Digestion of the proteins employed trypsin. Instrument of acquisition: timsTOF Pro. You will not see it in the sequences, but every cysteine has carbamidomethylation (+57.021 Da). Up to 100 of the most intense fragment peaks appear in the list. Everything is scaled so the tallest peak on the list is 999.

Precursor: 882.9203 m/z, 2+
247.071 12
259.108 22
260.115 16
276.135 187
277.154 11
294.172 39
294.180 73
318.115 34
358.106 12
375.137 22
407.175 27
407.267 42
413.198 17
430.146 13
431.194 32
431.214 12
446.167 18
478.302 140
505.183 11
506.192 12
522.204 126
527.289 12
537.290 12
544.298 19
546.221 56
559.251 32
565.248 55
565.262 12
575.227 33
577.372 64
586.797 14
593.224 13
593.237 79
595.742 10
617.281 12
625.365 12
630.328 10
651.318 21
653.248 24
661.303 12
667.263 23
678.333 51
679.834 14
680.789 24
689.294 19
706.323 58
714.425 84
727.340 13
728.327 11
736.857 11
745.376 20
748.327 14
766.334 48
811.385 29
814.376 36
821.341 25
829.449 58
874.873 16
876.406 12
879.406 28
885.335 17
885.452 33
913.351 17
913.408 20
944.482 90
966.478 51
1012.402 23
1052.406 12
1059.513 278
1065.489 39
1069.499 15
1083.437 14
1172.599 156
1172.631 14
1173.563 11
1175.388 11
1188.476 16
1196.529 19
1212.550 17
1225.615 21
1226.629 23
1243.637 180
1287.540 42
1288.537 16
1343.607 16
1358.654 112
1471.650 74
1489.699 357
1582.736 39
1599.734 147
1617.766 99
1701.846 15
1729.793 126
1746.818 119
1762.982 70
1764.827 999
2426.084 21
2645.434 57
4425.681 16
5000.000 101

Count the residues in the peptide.
Peptide length = 15 residues.

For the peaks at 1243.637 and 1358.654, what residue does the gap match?
The spacing comes out at 115.017. That corresponds to aspartate (D), residue mass 115.027.

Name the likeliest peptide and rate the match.
FQMDALDDDHVALFK, 99%

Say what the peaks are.
259.11: b2-17; 276.14: b2; 277.15: y2-17; 294.18: y2; 318.12: int(MDA); 407.18: b3; 407.27: y3; 431.19: int(MDAL); 478.30: y4; 505.18: b4-17; 522.20: b4; 565.25: a5; 575.23: b5-18; 577.37: y5; 586.80: y10^2+; 593.24: b5; 678.33: a6; 679.83: y12^2+; 689.29: b6-17; 706.32: b6; 714.43: y6; 821.34: b7; 829.45: y7; 944.48: y8; 1059.51: y9; 1172.60: y10; 1188.48: b10; 1225.62: y11-18; 1226.63: y11-17; 1243.64: y11; 1287.54: b11; 1288.54: b11 13C; 1358.65: y12; 1471.65: b13; 1489.70: y13; 1599.73: y14-18; 1617.77: y14; 1764.83: parent

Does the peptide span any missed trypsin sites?
There are none.

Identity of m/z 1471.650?
m/z 1471.650 = b13; the first 13 residues (FQMDALDDDHVAL), charge 1+.

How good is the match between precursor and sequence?
The error is +4.1 ppm relative to the theoretical m/z of 882.9167.